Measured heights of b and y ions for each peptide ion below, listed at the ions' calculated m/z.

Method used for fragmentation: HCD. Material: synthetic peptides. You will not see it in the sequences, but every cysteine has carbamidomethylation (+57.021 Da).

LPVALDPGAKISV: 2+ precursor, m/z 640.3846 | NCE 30
mz 1166.68 abund 60 [y12]
mz 1075.65 abund 40 [b11]
mz 1069.63 abund 130 [y11]
mz 970.56 abund 260 [y10]
mz 962.57 abund 110 [b10]
mz 899.52 abund 150 [y9]
mz 834.47 abund 170 [b9]
mz 786.44 abund 260 [y8]
mz 763.43 abund 20 [b8]
mz 671.41 abund 1000 [y7]
mz 609.36 abund 390 [b6]
mz 583.84 abund 380 [y12(2+)]
mz 581.85 abund 90 [b12(2+)]
mz 538.33 abund 200 [b11(2+)]
mz 494.33 abund 120 [b5]
mz 481.79 abund 80 [b10(2+)]
mz 446.30 abund 70 [y4]
mz 381.25 abund 380 [b4]
mz 318.20 abund 50 [y3]
mz 310.21 abund 220 [b3]
mz 211.14 abund 360 [b2]
mz 205.12 abund 170 [y2]
mz 118.09 abund 50 [y1]

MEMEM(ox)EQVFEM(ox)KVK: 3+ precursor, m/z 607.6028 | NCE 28
mz 1300.63 abund 20 [y10]
mz 1153.59 abund 50 [y9]
mz 925.31 abund 70 [b7]
mz 896.49 abund 150 [y7]
mz 845.38 abund 570 [y13(2+)]
mz 797.42 abund 350 [y6]
mz 797.25 abund 40 [b6]
mz 780.86 abund 1000 [y12(2+)]
mz 715.34 abund 230 [y11(2+)]
mz 668.21 abund 40 [b5]
mz 650.82 abund 150 [y10(2+)]
mz 650.35 abund 120 [y5]
mz 577.30 abund 30 [y9(2+)]
mz 521.31 abund 60 [y4]
mz 521.17 abund 30 [b4]
mz 512.78 abund 20 [y8(2+)]
mz 448.75 abund 10 [y7(2+)]
mz 399.21 abund 80 [y6(2+)]
mz 392.13 abund 40 [b3]
mz 374.28 abund 40 [y3]
mz 261.16 abund 10 [y4(2+)]
mz 261.09 abund 610 [b2]
mz 246.18 abund 40 [y2]
mz 147.11 abund 110 [y1]

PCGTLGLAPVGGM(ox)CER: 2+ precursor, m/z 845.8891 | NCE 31
mz 1433.69 abund 90 [y14]
mz 1275.62 abund 140 [y12]
mz 1162.53 abund 390 [y11]
mz 1105.51 abund 130 [y10]
mz 992.43 abund 500 [y9]
mz 966.51 abund 10 [b10]
mz 921.39 abund 1000 [y8]
mz 867.44 abund 20 [b9]
mz 824.34 abund 30 [y7]
mz 770.39 abund 170 [b8]
mz 725.27 abund 140 [y6]
mz 699.35 abund 120 [b7]
mz 668.25 abund 20 [y5]
mz 586.27 abund 80 [b6]
mz 529.24 abund 120 [b5]
mz 464.19 abund 20 [y3]
mz 416.16 abund 330 [b4]
mz 315.11 abund 180 [b3]
mz 258.09 abund 320 [b2]
mz 175.12 abund 60 [y1]

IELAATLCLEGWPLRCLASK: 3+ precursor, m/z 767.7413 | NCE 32
mz 1702.88 abund 10 [y14]
mz 1589.79 abund 70 [y13]
mz 1429.76 abund 70 [y12]
mz 1316.68 abund 110 [y11]
mz 1187.64 abund 180 [y10]
mz 1130.61 abund 50 [y9]
mz 1094.57 abund 120 [y19(2+)]
mz 1030.05 abund 440 [y18(2+)]
mz 973.50 abund 450 [y17(2+)]
mz 944.53 abund 360 [y8]
mz 937.98 abund 470 [y16(2+)]
mz 902.47 abund 320 [y15(2+)]
mz 872.45 abund 20 [b8]
mz 851.94 abund 200 [y14(2+)]
mz 847.48 abund 10 [y7]
mz 795.40 abund 270 [y13(2+)]
mz 734.40 abund 50 [y6]
mz 715.38 abund 70 [y12(2+)]
mz 658.84 abund 40 [y11(2+)]
mz 599.34 abund 10 [b6]
mz 594.32 abund 40 [y10(2+)]
mz 578.30 abund 40 [y5]
mz 498.29 abund 10 [b5]
mz 472.77 abund 30 [y8(2+)]
mz 427.26 abund 60 [b4]
mz 418.27 abund 10 [y4]
mz 356.22 abund 220 [b3]
mz 305.18 abund 80 [y3]
mz 243.13 abund 1000 [b2]
mz 234.14 abund 170 [y2]
mz 147.11 abund 60 [y1]